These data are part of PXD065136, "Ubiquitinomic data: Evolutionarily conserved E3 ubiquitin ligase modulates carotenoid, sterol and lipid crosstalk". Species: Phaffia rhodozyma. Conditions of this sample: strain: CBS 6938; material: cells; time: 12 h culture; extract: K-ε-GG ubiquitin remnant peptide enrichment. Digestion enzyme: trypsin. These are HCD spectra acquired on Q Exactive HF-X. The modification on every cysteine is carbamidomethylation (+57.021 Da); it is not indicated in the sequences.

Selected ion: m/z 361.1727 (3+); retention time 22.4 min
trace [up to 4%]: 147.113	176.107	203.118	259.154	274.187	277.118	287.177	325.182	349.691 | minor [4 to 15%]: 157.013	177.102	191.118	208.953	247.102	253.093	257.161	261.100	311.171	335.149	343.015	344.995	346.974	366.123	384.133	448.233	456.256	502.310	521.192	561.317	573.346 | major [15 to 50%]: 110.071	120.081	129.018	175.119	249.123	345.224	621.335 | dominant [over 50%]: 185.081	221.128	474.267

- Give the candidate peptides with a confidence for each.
  HDMHLICR
Match probability: 0.99
Competing matches: -

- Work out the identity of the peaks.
  175.12 [y1] | 335.15 [y2] | 448.23 [y3] | 561.32 [y4] | 349.69 [y5^2+] | 253.09 [b2] | 384.13 [b3] | 521.19 [b4] | 261.10 [b4^2+] | 366.12 [b3-H2O] | 110.07 [imm(H)]

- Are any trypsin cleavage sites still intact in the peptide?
  The peptide contains none.

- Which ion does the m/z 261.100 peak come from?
  The peak at m/z 261.100 comes from b4^2+, that is, the first 4 residues (HDMH), charge 2+.